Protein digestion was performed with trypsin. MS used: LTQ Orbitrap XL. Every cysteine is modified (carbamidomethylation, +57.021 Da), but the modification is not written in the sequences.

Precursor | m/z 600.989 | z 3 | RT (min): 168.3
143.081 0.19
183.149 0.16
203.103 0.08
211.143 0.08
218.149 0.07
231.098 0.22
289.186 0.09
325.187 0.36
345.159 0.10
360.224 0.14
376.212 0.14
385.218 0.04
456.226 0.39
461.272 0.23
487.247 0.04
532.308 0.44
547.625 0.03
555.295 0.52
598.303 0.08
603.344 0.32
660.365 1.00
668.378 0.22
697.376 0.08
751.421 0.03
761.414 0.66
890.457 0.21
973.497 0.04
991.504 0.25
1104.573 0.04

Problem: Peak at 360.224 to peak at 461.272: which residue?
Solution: The distance between the peaks is 101.048, which fits the residue mass of threonine (T), 101.048.

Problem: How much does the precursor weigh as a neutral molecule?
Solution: M = (m/z − 1.00728) × 3 = 1799.945 Da.

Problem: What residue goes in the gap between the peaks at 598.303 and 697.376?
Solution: A difference of 99.073 is observed; it matches valine (V), residue mass 99.068.

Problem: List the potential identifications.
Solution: AAPLNMVITETGAATAAAK (99%)

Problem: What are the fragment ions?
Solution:
| m/z | ion |
|---|---|
| 143.081 | b2 |
| 183.149 | internal PL-CO |
| 203.103 | internal TE-CO |
| 211.143 | internal PL |
| 218.149 | y2 |
| 231.098 | internal TE |
| 289.186 | y3 |
| 325.187 | internal PLN |
| 345.159 | internal NMV |
| 360.224 | y4 |
| 456.226 | internal PLNM |
| 461.272 | y5 |
| 487.247 | y11-H2O 2+ |
| 532.308 | y6 |
| 555.295 | internal PLNMV |
| 598.303 | b6 |
| 603.344 | y7 |
| 660.365 | y8 |
| 668.378 | internal PLNMVI |
| 697.376 | b7 |
| 761.414 | y9 |
| 890.457 | y10 |
| 973.497 | y11-H2O |
| 991.504 | y11 |